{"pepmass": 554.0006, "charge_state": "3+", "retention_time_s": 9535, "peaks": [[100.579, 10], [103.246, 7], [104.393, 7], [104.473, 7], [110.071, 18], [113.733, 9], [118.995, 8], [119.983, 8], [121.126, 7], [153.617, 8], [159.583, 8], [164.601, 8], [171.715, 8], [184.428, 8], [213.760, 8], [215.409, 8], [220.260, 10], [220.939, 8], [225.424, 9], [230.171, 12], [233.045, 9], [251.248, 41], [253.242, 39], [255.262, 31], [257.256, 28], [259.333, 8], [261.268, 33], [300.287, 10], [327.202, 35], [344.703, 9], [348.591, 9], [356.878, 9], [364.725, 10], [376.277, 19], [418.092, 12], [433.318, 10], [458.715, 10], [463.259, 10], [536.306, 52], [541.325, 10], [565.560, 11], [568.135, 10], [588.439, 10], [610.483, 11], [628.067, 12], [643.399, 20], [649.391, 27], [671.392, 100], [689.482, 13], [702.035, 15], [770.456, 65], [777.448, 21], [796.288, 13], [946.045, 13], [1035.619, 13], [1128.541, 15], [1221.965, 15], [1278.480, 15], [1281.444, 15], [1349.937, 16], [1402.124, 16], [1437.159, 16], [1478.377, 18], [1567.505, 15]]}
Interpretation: [TMT6plex]-IAAGEVLGALC[Carbamidomethyl]K[TMT6plex]
P(correct): 99%
Alternatives: -
Calculated monoisotopic mass: 1658.9795 Da; Precursor error: +0.3 ppm; Cleavages seen: 6 of 11; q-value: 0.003; Source protein: Dynein axonemal assembly factor 5 TPR repeats domain-containing protein (MGAL_10B021926, A0A8B6HS34); Stretches of unproven order: I1-E5, G8-A9
Fragment assignments:
b5: 671.392
b6: 770.456
y2: 536.306
y3: 649.391
y5: 777.448
a5: 643.399
y1: 376.277
tag ion: 230.171

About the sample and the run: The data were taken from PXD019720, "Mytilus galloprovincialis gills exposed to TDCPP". Organism: Mytilus galloprovincialis. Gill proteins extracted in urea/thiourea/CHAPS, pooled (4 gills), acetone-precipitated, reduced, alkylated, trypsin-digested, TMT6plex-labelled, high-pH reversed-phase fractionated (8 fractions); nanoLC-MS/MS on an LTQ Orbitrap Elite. The sample: run type: fraction series; material: gills; mixed conditions: control, solvent control (acetone) and TDCPP 10 µg/L at 7 and 28 days; extract: high pH reversed-phase peptide fraction; fraction: fraction 7. Digestion enzyme: trypsin. The measurements were made on LTQ Orbitrap Elite.